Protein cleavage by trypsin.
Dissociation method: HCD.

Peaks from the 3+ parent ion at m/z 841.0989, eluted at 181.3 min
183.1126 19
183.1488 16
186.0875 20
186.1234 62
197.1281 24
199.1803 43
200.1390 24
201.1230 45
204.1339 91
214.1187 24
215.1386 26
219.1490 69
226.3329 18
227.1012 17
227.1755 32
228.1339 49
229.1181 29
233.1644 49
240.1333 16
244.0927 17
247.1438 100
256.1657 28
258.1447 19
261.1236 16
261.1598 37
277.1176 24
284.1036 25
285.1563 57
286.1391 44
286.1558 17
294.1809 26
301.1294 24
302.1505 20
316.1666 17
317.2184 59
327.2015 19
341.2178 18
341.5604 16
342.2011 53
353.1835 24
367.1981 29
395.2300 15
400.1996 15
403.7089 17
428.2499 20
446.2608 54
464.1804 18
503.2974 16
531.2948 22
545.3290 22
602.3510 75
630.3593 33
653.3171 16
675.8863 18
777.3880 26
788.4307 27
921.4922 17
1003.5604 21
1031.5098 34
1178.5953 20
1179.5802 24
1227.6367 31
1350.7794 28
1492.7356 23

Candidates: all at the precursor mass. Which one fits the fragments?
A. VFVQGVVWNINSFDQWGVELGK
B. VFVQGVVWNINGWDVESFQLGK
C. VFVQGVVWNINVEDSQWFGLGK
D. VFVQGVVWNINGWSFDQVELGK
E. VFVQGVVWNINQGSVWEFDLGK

Option A, VFVQGVVWNINSFDQWGVELGK.

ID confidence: confident, 99%
Fragment ions:
186.1234: y(2)-H2O
204.1339: y(2)
219.1490: a(2)
247.1438: b(2)
256.1657: int. GVV
285.1563: int. VQG
286.1391: int. GVE
317.2184: y(3)
342.2011: int. VEL
400.1996: int. VWN
428.2499: y(4)-H2O
446.2608: y(4)
464.1804: int. NSFD
503.2974: a(5)
531.2948: b(5)
545.3290: y(5)
602.3510: y(6)
630.3593: b(6)
788.4307: y(7)
1031.5098: y(9)
1492.7356: y(13)